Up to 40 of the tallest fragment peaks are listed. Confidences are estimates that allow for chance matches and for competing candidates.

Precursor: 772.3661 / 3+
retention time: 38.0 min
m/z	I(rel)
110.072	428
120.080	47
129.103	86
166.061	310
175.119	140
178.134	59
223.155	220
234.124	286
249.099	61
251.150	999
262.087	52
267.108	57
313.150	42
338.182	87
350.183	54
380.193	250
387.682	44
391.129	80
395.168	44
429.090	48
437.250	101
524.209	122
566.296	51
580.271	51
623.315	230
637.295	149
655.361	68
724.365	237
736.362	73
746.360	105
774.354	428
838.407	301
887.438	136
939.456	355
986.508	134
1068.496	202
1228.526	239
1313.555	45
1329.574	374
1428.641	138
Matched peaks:
  175.119 y1+ +R
  338.182 y2+ +Y
  437.250 y3+ +V
  566.296 y4+ +E
  623.315 y5+ +G
  724.365 y6+ +T
  838.407 y7+ +N
  939.456 y8+ +T
  1068.496 y9+ +E
  1228.526 y10+ +C(+57.02)
  1329.574 y11+ +T
  1428.641 y12+ +V
  251.150 b2+ +LH
  380.193 b3+ +E
  580.271 b5+ +AE
  637.295 b6+ +G
  774.354 b7+ +H
  387.682 b7++
  887.438 b8+ +I
  986.508 b9+ +V
  223.155 a2+
  746.360 a7+
  249.099 internal HE-H2O
  262.087 internal TC(+57.02)
  267.108 internal HE
  391.129 internal TC(+57.02)E
  395.168 internal AEGH
  110.072 imm H
First choice: LHEAEGHIVTC(+57.02)ETNTGEVYR, almost certain
Chemical formula: C97H151N29O35S; Species: Homo sapiens; Neutral mass: 2314.076 Da

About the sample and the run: Sample from Homo sapiens. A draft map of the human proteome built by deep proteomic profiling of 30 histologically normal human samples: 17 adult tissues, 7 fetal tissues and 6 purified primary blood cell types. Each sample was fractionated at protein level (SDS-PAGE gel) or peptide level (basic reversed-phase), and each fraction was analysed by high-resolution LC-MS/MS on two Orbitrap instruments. Sample details: clinical group: histologically normal; time: adult; material: CD8+ T cells; extract: basic reversed-phase peptide fractionation; method: basic reversed-phase fractionation, LTQ Orbitrap Velos; fraction: 02. Fragmentation mode: HCD.